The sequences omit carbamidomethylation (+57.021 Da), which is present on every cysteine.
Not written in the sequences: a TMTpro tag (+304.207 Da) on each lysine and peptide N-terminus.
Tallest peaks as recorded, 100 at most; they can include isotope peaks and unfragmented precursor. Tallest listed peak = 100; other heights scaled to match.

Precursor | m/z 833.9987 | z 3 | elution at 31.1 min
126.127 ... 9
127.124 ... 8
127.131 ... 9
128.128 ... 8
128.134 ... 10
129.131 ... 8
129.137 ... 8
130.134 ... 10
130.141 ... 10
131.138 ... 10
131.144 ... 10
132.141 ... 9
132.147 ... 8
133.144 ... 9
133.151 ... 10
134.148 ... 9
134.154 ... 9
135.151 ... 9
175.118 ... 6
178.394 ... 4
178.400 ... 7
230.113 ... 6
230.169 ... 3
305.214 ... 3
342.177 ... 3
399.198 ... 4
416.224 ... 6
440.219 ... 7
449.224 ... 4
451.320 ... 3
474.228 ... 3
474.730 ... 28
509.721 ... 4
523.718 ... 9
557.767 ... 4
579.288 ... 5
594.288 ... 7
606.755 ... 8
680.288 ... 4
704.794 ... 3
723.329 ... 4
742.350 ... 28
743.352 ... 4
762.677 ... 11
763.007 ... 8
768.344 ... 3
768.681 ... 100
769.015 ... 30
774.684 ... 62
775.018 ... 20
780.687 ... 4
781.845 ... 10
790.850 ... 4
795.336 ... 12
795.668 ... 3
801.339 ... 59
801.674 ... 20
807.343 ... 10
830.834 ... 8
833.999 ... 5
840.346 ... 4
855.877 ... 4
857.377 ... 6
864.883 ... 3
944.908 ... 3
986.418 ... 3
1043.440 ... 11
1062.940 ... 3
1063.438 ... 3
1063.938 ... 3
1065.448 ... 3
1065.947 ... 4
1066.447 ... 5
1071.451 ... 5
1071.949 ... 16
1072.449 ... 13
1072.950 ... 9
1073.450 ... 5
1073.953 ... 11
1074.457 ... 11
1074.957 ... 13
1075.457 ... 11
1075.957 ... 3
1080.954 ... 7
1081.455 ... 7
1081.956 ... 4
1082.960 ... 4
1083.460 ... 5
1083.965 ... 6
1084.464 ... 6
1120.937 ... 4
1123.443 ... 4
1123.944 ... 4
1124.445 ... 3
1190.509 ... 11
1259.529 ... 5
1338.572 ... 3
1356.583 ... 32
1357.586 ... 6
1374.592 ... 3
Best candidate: CEERS(+79.97)PS(+79.97)FGEDYYGPSR (99%)
Modified residues: phosphorylation on S5 and phosphorylation on S7
Formula: C94[13C]7H149N25[15N]2O41P2S
Theoretical neutral mass: 2498.9776 Da
Error: -1.3 ppm
From protein: Dual specificity protein kinase CLK3 (CLK3, P49761)
Protein positions: 72-88
Order taken from the database: C1-E2, P6-S7, G14-S16
Matched peaks: 126.127 -> reporter ion | 127.124 -> reporter ion | 127.131 -> reporter ion | 128.128 -> reporter ion | 128.134 -> reporter ion | 129.131 -> reporter ion | 129.137 -> reporter ion | 130.134 -> reporter ion | 130.141 -> reporter ion | 131.138 -> reporter ion | 131.144 -> reporter ion | 132.141 -> reporter ion | 132.147 -> reporter ion | 133.144 -> reporter ion | 133.151 -> reporter ion | 134.148 -> reporter ion | 134.154 -> reporter ion | 135.151 -> reporter ion | 175.118 -> y1 | 305.214 -> cleaved tag | 342.177 -> y3-17 | 399.198 -> y4-17 | 416.224 -> y4 | 440.219 -> b4(2+) | 474.730 -> b5-98(2+) | 523.718 -> b5(2+) | 579.288 -> y5 | 594.288 -> b2 | 606.755 -> b7-98(2+) | 680.288 -> b8-98(2+) | 723.329 -> b3 | 742.350 -> y6 | 743.352 -> y6 isotope | 801.339 -> parent-98(3+) | 801.674 -> parent-98(3+) isotope | 830.834 -> b11-98(2+) | 833.999 -> parent(3+) | 840.346 -> y7-17 | 857.377 -> y7 | 986.418 -> y8 | 1043.440 -> y9 | 1190.509 -> y10 | 1259.529 -> y11-98 | 1356.583 -> y12-98 | 1357.586 -> y12-98 isotope

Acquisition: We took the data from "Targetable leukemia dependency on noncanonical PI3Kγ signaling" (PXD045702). The sample was obtained from Homo sapiens. Experimental condition: extract: phosphopeptide enrichment (Fe-NTA). Proteins were proteolysed with trypsin. MS/MS on Orbitrap Fusion Lumos, fragmentation by HCD.